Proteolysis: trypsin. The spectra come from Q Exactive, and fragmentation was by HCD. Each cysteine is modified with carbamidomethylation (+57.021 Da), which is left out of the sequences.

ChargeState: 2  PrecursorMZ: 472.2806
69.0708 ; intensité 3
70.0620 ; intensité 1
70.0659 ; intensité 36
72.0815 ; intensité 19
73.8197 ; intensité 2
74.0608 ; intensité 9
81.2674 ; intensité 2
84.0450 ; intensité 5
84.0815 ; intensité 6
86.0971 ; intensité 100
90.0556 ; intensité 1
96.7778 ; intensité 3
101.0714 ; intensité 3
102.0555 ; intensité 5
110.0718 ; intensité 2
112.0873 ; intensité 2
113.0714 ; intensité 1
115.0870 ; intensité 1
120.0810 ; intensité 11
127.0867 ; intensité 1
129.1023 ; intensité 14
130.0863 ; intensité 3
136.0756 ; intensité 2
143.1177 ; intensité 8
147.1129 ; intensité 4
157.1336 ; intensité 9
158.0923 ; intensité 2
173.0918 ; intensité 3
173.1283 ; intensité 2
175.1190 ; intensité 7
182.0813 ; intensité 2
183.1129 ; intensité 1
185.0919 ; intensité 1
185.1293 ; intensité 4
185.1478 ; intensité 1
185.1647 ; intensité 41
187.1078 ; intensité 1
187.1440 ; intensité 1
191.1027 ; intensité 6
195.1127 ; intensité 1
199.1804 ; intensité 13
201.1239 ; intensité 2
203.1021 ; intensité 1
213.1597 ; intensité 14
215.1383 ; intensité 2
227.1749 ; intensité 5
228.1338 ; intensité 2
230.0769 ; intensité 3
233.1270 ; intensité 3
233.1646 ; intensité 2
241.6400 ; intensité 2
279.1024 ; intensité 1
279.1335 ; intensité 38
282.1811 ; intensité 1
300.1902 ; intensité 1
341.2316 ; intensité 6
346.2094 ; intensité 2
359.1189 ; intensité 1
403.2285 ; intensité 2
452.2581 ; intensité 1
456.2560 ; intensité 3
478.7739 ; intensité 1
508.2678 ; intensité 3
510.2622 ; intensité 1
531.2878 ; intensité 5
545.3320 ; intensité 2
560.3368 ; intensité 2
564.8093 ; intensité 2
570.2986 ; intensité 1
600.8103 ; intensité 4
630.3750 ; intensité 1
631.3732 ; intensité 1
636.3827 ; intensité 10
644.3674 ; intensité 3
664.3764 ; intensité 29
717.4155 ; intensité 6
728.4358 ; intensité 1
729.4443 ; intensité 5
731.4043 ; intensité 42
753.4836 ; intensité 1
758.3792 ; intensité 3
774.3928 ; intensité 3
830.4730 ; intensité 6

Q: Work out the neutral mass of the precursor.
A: Take the m/z, subtract 1.00728, multiply what remains by 2, and you get 942.547 Da.

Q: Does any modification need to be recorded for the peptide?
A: No modifications to list.

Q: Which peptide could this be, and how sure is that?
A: IVSLQVER
ID confidence: 99%
Close rivals: n/a

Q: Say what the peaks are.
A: 72.0815 (V immonium), 84.0450 (E-H2O immonium), 86.0971 (L/I immonium), 101.0714 (Q immonium), 102.0555 (E immonium), 112.0873 (R-NH3 immonium), 158.0923 (y1-NH3), 173.1283 (int(SL-CO)), 175.1190 (y1), 183.1129 (int(SL-H2O)), 185.1647 (a2), 187.1078 (int(VS)), 201.1239 (int(SL)), 213.1597 (b2), 228.1338 (int(QV)), 282.1811 (b3-H2O), 300.1902 (b3), 403.2285 (y3), 531.2878 (y4), 644.3674 (y5), 731.4043 (y6), 830.4730 (y7)

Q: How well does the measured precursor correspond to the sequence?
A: -3.4 ppm, based on a calculated m/z of 472.2822.

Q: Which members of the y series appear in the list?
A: y1, y3, y4, y5, y6 and y7.

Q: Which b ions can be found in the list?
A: b2 and b3.

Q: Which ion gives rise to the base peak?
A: The peak at m/z 86.0971 is L/I immonium: the immonium ion of leucine or isoleucine.